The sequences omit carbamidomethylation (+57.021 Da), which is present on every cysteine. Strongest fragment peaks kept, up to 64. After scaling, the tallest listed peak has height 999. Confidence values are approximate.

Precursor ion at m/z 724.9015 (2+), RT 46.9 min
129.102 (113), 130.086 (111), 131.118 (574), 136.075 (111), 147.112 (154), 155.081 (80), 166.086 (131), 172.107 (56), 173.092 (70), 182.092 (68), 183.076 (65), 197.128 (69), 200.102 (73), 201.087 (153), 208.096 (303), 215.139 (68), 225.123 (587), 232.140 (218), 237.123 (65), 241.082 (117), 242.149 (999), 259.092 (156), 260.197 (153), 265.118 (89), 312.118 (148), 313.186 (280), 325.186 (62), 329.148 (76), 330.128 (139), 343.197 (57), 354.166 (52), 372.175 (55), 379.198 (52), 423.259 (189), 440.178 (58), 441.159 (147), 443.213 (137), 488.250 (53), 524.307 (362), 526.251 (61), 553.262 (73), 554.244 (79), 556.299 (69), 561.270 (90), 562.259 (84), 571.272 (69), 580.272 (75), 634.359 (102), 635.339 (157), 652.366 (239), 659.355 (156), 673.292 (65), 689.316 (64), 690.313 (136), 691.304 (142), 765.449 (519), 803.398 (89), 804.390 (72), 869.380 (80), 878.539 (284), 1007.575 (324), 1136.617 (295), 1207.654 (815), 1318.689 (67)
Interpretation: IQAEEILQTYLK
Match probability: 99%
Mods: none
Calculated monoisotopic mass: 1447.7922 Da
Mass error: -2.6 ppm
Measured neutral mass: 1447.788 Da
Order taken from the database: I1-Q2
Interpreted peaks:
- y1-H2O, 129.10
- y1-NH3, 130.09
- imm(Y), 136.08
- y1, 147.11
- int(QA-CO), 172.11
- int(AE-CO), 173.09
- int(AE-H2O), 183.08
- int(QA), 200.10
- int(AE), 201.09
- b2-NH3, 225.12
- int(TY-CO), 237.12
- int(EE-H2O), 241.08
- b2, 242.15
- int(EE), 259.09
- y2, 260.20
- int(TY), 265.12
- int(AEE-H2O), 312.12
- b3, 313.19
- int(LQT-H2O), 325.19
- int(QAE), 329.15
- int(AEE), 330.13
- int(LQT), 343.20
- int(EEI-H2O), 354.17
- int(EEI), 372.18
- y3, 423.26
- int(AEEI), 443.21
- y4, 524.31
- b5-H2O, 553.26
- b5-NH3, 554.24
- b5, 571.27
- y5-H2O, 634.36
- y5-NH3, 635.34
- y5, 652.37
- y11-H2O^2+, 659.36
- y6, 765.45
- y7, 878.54
- y8, 1007.58
- y9, 1136.62
- y10, 1207.65
- y11-NH3, 1318.69

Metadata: Sample source (organism): Homo sapiens. The experiment used HCD for fragmentation.